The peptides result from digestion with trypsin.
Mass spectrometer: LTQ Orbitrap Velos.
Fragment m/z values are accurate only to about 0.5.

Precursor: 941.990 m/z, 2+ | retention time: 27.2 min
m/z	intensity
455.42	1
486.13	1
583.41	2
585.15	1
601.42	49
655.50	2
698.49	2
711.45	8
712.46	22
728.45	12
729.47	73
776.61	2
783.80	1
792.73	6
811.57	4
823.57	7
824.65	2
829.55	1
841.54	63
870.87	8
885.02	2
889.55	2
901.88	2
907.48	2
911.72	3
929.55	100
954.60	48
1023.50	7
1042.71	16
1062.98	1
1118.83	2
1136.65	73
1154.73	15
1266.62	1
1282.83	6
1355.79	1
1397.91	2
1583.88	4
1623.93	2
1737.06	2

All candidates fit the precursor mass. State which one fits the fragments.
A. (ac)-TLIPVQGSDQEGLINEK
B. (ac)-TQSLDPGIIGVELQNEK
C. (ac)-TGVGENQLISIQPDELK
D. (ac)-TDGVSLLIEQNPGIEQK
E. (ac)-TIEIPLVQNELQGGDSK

Choice C ((ac)-TGVGENQLISIQPDELK).

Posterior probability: 0.99
Ion assignments: 601.42: y5; 711.45: b7-NH3 or y6-H2O; 712.46: y6-NH3; 728.45: b7; 729.47: y6; 792.73: y14^2; 823.57: b8-H2O; 841.54: b8; 870.87: y16^2; 911.72: y8-H2O; 929.55: y8; 954.60: b9; 1023.50: b10-H2O; 1042.71: y9; 1136.65: b11-H2O; 1154.73: b11; 1282.83: b12; 1397.91: y12; 1583.88: y14; 1623.93: b15; 1737.06: b16